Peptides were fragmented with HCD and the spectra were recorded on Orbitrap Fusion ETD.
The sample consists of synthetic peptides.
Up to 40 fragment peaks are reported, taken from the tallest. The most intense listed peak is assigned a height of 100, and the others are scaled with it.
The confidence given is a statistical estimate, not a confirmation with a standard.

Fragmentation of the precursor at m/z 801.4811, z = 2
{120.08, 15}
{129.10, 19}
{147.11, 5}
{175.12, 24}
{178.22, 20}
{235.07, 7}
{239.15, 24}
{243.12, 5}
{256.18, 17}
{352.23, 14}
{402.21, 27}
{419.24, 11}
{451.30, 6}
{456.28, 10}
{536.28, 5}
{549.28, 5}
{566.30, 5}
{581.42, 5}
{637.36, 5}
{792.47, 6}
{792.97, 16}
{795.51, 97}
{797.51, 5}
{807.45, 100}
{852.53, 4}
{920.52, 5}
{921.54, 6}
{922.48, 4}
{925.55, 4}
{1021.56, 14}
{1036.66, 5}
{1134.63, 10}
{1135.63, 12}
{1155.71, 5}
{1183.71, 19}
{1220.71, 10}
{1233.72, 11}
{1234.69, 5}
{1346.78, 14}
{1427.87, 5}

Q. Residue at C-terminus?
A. R, that is, arginine.

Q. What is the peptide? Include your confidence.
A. {"VRLVIVDGIAFPFR": "very high"}

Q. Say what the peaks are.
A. 120.08 (imm F), 175.12 (y1+), 239.15 (b2-NH3+), 256.18 (b2+), 352.23 (b3-NH3+), 402.21 (y3-NH3+), 419.24 (y3+), 451.30 (b4-NH3+), 549.28 (y4-NH3+), 566.30 (y4+), 581.42 (b5+), 792.47 (parent-H2O++), 792.97 (parent-NH3++), 795.51 (b7+), 807.45 (y7+), 852.53 (b8+), 922.48 (y8+), 1021.56 (y9+), 1036.66 (b10+), 1134.63 (y10+), 1135.63 (y10+ isotope), 1183.71 (b11+), 1233.72 (y11+), 1346.78 (y12+)